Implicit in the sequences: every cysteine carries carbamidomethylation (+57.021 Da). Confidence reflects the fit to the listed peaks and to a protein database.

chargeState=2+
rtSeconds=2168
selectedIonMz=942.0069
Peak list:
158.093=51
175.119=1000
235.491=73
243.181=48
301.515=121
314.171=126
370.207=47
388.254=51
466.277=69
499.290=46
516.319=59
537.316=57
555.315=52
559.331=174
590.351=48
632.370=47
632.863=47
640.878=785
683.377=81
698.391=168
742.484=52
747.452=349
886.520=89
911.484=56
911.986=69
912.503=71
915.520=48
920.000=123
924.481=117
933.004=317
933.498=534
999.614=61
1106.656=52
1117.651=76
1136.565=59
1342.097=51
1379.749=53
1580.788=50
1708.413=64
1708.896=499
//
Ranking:
#1 IGTSEDTYIRPLAYKR, probability 99%
Elemental formula: C84H135N23O26
Calculated mass: 1881.9949 Da
Share of listed intensity explained: 70%
Backbone bonds with an ion: 8 of 15
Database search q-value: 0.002
Neutral mass: 1881.999 Da
Order not shown by the fragments: I1-E5, Y8-R10, P11-L12
Annotation: y1-NH3 (158.093), y1 (175.119), y3 (466.277), y4 (537.316), y9++ (590.351), y10-NH3++ (632.370), y10++ (640.878), y11++ (698.391), y6 (747.452), y7-NH3 (886.520), parent-H2O++ (933.004), parent-NH3++ (933.498), y8-NH3 (999.614), b10 (1136.565), b14 (1580.788), b15 (1708.896)

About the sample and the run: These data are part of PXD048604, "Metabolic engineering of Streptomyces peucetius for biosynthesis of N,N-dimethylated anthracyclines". The sample was sourced from Streptomyces peucetius subsp. caesius. For digestion, trypsin was used. Mass spectrometer: Q Exactive HF. Fragmentation method: HCD.